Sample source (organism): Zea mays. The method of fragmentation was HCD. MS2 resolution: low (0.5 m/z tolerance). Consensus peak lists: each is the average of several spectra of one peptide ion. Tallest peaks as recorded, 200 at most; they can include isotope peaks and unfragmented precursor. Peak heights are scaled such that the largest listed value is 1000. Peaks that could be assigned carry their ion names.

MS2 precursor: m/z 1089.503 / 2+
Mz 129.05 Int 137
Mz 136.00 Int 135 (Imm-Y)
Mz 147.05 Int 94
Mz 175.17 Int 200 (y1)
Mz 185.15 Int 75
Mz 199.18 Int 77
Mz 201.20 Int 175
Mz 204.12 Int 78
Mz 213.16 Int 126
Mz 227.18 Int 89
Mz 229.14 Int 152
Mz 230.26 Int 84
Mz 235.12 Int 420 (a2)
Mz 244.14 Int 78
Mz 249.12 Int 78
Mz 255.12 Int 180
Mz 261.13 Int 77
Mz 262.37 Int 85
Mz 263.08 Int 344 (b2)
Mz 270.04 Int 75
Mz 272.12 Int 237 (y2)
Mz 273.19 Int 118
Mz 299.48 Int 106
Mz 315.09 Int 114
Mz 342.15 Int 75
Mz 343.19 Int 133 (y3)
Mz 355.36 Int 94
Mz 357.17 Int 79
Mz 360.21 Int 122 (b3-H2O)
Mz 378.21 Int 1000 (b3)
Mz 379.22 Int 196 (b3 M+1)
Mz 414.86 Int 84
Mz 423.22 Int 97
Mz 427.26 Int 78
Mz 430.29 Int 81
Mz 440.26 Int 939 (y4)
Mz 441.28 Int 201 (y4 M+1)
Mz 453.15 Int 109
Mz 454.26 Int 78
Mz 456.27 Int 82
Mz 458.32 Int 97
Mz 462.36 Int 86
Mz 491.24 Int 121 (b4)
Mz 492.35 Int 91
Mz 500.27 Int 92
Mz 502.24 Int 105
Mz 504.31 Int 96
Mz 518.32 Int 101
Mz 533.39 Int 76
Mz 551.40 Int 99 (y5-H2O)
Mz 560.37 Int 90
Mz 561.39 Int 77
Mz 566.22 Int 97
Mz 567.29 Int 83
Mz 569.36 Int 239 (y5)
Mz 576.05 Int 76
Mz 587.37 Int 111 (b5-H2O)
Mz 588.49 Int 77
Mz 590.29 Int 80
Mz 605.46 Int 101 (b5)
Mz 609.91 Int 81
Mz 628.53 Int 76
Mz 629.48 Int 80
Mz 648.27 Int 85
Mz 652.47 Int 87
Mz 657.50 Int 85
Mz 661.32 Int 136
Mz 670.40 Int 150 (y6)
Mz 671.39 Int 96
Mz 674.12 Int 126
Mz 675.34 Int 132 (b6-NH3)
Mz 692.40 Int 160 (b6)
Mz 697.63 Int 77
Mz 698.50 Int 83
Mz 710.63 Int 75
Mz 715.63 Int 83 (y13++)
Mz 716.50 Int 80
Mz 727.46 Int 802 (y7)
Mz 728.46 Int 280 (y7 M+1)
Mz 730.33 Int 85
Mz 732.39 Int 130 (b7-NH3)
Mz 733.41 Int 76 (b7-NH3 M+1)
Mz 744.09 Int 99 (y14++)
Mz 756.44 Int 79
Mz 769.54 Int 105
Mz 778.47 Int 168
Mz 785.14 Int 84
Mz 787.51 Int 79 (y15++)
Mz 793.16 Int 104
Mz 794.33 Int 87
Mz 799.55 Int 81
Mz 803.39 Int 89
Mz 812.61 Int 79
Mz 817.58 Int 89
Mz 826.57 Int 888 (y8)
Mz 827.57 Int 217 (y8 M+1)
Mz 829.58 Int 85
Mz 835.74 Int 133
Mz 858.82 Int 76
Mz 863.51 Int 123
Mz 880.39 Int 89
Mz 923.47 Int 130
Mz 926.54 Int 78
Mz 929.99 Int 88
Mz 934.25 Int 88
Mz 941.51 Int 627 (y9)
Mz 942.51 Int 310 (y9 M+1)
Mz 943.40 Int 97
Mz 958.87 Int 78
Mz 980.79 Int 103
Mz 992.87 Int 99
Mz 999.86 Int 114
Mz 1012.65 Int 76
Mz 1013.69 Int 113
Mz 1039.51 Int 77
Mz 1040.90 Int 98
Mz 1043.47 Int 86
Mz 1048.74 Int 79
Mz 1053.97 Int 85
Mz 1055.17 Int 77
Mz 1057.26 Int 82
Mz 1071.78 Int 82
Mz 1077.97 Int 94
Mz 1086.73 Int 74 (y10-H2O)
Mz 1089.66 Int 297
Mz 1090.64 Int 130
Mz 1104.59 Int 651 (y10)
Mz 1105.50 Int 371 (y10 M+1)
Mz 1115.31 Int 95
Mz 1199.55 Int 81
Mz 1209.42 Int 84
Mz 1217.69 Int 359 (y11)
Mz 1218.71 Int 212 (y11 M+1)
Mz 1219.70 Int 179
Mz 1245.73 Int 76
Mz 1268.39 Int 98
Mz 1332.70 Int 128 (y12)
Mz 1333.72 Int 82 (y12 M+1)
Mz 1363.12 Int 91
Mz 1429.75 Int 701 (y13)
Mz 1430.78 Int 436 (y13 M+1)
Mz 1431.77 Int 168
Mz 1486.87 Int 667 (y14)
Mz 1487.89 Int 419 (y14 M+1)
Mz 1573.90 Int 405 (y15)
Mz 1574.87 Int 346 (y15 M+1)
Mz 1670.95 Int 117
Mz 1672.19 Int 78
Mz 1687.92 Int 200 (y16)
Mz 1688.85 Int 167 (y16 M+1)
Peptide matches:
#1 DFDLNSGPDLYDVGTEPAPR (0.99)
Calculated monoisotopic mass: 2176.9913 Da; Explained intensity: 58%; Backbone bonds with an ion: 18 of 19